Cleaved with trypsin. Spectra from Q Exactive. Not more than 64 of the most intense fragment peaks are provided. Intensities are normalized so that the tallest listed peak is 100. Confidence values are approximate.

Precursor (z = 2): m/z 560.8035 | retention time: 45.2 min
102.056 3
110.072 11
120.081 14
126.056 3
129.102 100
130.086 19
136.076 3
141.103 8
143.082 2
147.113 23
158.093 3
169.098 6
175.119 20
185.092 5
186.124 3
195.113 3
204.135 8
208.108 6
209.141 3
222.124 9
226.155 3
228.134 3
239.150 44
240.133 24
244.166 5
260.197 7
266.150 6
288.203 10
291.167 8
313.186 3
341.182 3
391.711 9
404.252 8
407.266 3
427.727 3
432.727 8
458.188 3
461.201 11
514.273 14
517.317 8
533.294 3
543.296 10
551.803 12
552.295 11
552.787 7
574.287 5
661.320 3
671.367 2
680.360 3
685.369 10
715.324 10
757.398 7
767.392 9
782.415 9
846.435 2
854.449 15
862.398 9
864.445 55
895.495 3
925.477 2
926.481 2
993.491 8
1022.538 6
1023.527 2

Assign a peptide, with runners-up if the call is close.
QKPSFELSGK (firm)

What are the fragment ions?
129.102 y1-H2O, 864.445 y8, 239.150 b2-H2O, 240.133 b2-NH3, 147.113 y1, 130.086 y1-NH3, 120.081 imm. F, 551.803 prec-H2O++, 552.295 prec-NH3++, 461.201 int(PSFE), 767.392 y7, 291.167 y3, 204.135 y2, 432.727 y8++, 404.252 y4, 574.287 int(PSFEL), 313.186 int(KPS), 533.294 y5, 680.360 y6, 186.124 y2-H2O, 102.056 imm. E, 661.320 int(PSFELS), 846.435 y8-H2O

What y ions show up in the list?
y1, y2, y3, y4, y5, y6, y7 and y8.

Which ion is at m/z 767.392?
The ion observed at m/z 767.392 is y7. It represents the last 7 residues (SFELSGK), charge 1+.

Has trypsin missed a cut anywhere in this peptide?
There are none.

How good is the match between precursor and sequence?
Theoretical m/z 560.8035; mass error 0.0 ppm.